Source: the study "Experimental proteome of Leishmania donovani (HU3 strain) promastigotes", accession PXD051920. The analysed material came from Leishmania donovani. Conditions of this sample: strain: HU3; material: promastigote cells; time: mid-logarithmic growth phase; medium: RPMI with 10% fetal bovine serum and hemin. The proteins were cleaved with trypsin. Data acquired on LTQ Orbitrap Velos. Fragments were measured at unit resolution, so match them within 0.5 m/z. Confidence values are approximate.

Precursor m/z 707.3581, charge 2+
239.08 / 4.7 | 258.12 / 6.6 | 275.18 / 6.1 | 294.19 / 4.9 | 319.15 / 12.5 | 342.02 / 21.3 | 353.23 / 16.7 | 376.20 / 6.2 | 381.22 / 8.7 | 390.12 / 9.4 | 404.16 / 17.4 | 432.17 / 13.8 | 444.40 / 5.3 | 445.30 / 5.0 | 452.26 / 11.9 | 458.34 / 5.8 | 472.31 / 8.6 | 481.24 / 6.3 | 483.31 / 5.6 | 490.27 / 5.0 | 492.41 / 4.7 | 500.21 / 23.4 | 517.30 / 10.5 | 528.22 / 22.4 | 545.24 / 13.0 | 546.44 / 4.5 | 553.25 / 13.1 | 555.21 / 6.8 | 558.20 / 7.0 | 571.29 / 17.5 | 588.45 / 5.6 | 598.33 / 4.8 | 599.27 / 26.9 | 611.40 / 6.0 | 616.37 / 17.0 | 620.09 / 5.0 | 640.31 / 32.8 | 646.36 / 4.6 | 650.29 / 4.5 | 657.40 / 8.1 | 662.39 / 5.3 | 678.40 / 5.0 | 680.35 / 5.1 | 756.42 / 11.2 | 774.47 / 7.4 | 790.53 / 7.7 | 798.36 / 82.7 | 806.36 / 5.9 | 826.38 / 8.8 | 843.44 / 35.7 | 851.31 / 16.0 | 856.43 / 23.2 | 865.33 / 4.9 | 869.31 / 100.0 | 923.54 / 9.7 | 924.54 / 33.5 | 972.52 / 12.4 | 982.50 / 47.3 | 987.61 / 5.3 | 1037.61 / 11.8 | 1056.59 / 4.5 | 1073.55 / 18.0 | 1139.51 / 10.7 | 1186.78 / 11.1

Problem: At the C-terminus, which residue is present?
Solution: It is lysine (K).

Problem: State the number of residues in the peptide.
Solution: It contains 13 residues.

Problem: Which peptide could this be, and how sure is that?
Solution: FGNLLASASYDQK
Reliability: 99%

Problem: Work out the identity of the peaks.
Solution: {"275.18": "y2", "390.12": "y3", "553.25": "y4", "640.31": "y5", "798.36": "y7", "869.31": "y8", "982.50": "y9", "319.15": "b3", "432.17": "b4", "545.24": "b5", "616.37": "b6", "774.47": "b8", "1139.51": "b11", "258.12": "y2-NH3", "851.31": "y8-H2O", "528.22": "b5-NH3", "598.33": "b6-H2O", "599.27": "b6-NH3", "756.42": "b8-H2O", "843.44": "b9-H2O", "404.16": "a4", "517.30": "a5", "588.45": "a6"}

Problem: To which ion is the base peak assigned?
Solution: At m/z 869.31 the ion is y8, which denotes the last 8 residues (ASASYDQK), charge 1+.

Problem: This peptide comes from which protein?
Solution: WD domain, G-beta repeat family protein (CGC21_19615, A0A504X5T7), residues 96 to 108 (other genes whose proteins hold it: 4).